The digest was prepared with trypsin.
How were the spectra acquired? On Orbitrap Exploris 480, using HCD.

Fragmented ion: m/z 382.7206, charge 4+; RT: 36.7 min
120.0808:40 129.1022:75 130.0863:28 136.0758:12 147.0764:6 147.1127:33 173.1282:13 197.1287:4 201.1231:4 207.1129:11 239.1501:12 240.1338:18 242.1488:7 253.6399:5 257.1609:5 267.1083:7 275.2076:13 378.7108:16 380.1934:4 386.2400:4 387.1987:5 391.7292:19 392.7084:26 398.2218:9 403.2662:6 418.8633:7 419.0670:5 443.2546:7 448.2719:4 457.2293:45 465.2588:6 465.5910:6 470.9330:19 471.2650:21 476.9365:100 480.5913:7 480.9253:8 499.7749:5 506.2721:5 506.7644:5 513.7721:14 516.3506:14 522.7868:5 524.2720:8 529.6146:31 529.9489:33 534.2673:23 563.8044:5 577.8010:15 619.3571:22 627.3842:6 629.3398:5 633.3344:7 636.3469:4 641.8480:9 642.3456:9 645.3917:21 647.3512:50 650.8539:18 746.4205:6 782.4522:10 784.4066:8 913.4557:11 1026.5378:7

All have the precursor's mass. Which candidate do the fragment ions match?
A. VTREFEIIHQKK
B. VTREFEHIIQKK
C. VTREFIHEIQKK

Chosen: C (VTREFIHEIQKK).

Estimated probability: 99%
Ion assignments: Imm-F (120.0808), y_1-H2O+ (129.1022), y_1-NH3+ (130.0863), y_1+ (147.1127), a_2+ (173.1282), b_2+ (201.1231), y_2+ (275.2076), IHE internal (380.1934), y_3-NH3+ (386.2400), TRE internal (387.1987), y_6++ (391.7292), FIH internal (398.2218), y_3+ (403.2662), y_10+++ (443.2546), y_7++ (448.2719), y_11+++ (476.9365), b_8++ (506.7644), y_4+ (516.3506), TREF internal (534.2673), y_5-H2O+ (627.3842), b_5+ (633.3344), y_5+ (645.3917), b_6+ (746.4205), y_6+ (782.4522)